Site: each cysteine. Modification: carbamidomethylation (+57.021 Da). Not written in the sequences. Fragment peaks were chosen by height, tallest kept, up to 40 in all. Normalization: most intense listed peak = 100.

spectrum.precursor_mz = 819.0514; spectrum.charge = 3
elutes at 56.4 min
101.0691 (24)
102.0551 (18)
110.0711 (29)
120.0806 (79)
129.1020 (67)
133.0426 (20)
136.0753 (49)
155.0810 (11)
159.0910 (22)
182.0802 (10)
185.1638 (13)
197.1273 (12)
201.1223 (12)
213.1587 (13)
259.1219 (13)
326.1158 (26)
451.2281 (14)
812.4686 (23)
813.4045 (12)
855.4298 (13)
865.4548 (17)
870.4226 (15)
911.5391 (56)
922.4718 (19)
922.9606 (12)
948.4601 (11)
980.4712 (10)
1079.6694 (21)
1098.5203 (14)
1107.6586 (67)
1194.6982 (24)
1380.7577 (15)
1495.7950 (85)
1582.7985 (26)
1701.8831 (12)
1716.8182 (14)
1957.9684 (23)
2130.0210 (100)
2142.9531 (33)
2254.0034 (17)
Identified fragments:
2130.0210: b19
1495.7950: b13
120.0806: b2-NH3^2+
1107.6586: b10
911.5391: b8
326.1158: y2
1194.6982: b11
1957.9684: b17
812.4686: b7
159.0910: immonium W
1079.6694: a10
133.0426: immonium C(cam)
922.4718: b16^2+
102.0551: immonium E
865.4548: b15^2+
1380.7577: b12
197.1273: int(VP)
Candidate: RVVRATEVPVSWDSFNNGDCF
Confidence: secure, 99%
Mods: only the fixed ones
Molecular formula: C107H159N31O34S
Monoisotopic mass: 2454.1386 Da
Error: -2.6 ppm
From protein: Gelsolin (Gsn, P13020)
Protein positions: 194-214
Taxon: Mus musculus
Neutral mass: 2454.132 Da
Order not shown by the fragments: R1-E7, P9-V10, S14-F15, G18-D19, C20-F21

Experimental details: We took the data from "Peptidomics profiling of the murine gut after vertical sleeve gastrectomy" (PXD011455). The specimen is from Mus musculus. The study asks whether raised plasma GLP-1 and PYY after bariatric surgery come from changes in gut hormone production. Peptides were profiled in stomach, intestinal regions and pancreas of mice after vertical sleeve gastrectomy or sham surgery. Sample conditions: extract: 80% acetonitrile supernatant, HLB solid phase extraction, reduced and alkylated peptides. Measurement was carried out with no protease digestion. Mass spectrometer used: Q Exactive.